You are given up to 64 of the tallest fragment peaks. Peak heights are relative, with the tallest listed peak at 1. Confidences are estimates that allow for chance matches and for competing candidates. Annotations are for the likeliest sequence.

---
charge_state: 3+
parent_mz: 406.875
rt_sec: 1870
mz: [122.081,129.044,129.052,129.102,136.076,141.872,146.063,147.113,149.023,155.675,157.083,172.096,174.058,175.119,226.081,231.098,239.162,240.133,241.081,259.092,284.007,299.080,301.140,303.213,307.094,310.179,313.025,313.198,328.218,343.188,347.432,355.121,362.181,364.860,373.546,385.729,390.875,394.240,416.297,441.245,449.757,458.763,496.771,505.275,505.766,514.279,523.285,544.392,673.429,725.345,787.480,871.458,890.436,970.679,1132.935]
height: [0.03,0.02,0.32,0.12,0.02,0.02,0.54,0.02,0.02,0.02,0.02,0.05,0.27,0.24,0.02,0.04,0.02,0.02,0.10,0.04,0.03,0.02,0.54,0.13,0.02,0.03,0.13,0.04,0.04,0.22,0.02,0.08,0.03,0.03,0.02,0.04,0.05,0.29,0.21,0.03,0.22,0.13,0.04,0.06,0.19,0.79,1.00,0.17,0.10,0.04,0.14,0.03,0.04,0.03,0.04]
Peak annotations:
523.285	y8^2+
514.279	y8-H2O^2+
146.063	a1
394.240	y6^2+
174.058	b1
175.119	y1
449.757	y7-H2O^2+
416.297	y3
544.392	y4
787.480	y6
458.763	y7^2+
303.213	y2
673.429	y5
241.081	EE-H2O internal
231.098	EE-CO internal
259.092	EE internal
385.729	y6-NH3^2+
328.218	y5-H2O^2+
Assignment: [+42.0106]-MEENEKLKR (prob. 99%)
PTMs: acetylation on the N-terminus | Explained intensity: 65% | Bond coverage: 8 of 8 | Protein match: B-cell receptor-associated protein 29 (BCAP29, Q9UHQ4) | Residues: 152-160 | Species: Homo sapiens | Stretches of unproven order: none

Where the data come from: The material is from Homo sapiens. Fragmented by HCD.